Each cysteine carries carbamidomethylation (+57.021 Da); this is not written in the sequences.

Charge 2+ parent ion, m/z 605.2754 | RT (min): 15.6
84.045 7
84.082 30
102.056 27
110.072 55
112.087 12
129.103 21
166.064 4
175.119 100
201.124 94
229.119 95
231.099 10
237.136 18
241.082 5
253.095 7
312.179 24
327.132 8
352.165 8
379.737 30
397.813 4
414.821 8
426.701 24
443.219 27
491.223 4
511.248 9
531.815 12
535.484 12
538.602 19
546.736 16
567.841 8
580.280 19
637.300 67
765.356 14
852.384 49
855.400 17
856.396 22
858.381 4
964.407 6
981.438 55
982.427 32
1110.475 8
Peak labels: y1+ 175.119, y2+ 312.179, y3+ 443.219, y4+ 580.280, y5+ 637.300, y6+ 765.356, y7+ 852.384, y7++ 426.701, y8+ 981.438, y8++ 491.223, y9+ 1110.475, b2+ 229.119, y8-NH3+ 964.407, y9-H2O++ 546.736, a2+ 201.124, imm E-H2O 84.045, imm E 102.056, imm H 110.072, imm R-NH3 112.087
Peptide candidates:
1) VEESQGHMHR | 0.99
Calculated mass: 1208.5357 Da; Explained intensity: 71%; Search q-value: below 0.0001; Observed mass: 1208.536 Da; Stretches of unproven order: none

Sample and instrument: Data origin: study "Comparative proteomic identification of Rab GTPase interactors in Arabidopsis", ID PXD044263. The material is from Arabidopsis thaliana. The sample: strain: Col-0; material: roots; treatment: naphthyl acetic acid; dose: 5 µM; time: 3 days after treatment (17 days growth); medium: 0.3x Murashige and Skoog, 1% sucrose, liquid; extract: anti-GFP co-immunoprecipitation of crosslinked microsomes. Protein cleavage by trypsin. The peptides were measured on Q Exactive.